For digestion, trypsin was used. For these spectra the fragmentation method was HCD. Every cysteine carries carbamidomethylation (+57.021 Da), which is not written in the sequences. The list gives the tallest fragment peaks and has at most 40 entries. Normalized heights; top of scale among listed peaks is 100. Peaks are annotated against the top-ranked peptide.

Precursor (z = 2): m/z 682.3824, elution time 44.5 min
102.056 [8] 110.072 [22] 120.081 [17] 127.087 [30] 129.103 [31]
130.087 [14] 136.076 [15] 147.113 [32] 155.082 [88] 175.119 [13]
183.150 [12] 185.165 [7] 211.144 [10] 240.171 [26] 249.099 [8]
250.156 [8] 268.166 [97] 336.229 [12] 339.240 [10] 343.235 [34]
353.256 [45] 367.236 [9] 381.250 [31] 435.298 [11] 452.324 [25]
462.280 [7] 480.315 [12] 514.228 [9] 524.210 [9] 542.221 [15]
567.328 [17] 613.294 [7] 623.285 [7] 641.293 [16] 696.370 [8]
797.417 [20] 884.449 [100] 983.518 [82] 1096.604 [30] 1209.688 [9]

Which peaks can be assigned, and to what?
102.056 → imm E
110.072 → imm H
127.087 → a2
129.103 → y1-H2O
130.087 → y1-NH3
147.113 → y1
155.082 → b2
183.150 → internal PL-CO
211.144 → internal PL
240.171 → a3
250.156 → b3-H2O
268.166 → b3
343.235 → y3
353.256 → a4
381.250 → b4
452.324 → a5
480.315 → b5
567.328 → y5
696.370 → y6
797.417 → y7
884.449 → y8
983.518 → y9
1096.604 → y10
1209.688 → y11

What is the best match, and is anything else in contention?
GPLLVSTESHPVK (high, 99%)